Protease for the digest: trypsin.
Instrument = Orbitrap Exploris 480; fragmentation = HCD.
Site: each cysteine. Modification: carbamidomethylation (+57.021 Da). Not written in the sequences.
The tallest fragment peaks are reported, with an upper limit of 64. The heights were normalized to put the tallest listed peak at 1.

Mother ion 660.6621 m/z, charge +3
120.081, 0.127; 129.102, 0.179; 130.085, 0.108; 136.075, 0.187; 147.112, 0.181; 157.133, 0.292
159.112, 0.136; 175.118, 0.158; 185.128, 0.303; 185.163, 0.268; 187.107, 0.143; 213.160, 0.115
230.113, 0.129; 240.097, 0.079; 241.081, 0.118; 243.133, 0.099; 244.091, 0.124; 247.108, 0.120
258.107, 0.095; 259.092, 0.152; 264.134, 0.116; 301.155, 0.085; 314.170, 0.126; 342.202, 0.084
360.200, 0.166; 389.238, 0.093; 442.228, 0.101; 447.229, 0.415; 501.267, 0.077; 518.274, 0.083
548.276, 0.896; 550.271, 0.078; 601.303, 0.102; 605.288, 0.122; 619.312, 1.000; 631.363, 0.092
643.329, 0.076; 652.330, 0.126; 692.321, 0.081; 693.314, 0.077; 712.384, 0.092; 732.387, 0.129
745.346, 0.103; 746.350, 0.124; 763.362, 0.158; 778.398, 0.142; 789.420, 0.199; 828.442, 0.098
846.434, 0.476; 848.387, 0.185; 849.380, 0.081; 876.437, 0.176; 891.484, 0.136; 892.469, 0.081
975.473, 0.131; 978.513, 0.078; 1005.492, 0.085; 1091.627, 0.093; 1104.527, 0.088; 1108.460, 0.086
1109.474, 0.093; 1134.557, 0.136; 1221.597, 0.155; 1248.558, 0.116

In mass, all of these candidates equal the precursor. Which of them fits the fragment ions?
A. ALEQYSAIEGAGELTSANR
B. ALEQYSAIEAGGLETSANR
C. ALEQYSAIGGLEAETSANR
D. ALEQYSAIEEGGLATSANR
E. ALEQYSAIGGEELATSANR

Selected: D, ALEQYSAIEEGGLATSANR.

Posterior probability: 99%
Fragment matches:
- imm(Y), 136.075
- a2, 157.133
- y1, 175.118
- b2, 185.128
- internal EQ-CO, 230.113
- internal EQ-H2O, 240.097
- internal EE-H2O, 241.081
- internal LE, 243.133
- internal EGG, 244.091
- internal EQ, 258.107
- internal EE, 259.092
- y6-H2O 2+, 301.155
- b3, 314.170
- y3, 360.200
- b4, 442.228
- y4, 447.229
- y5, 548.276
- y6-H2O, 601.303
- b5, 605.288
- y6, 619.312
- b6, 692.321
- y7, 732.387
- b7-H2O, 745.346
- b7, 763.362
- y8, 789.420
- y9-H2O, 828.442
- y9, 846.434
- b8, 876.437
- y10, 975.473
- b9, 1005.492
- y11, 1104.527
- b12, 1248.558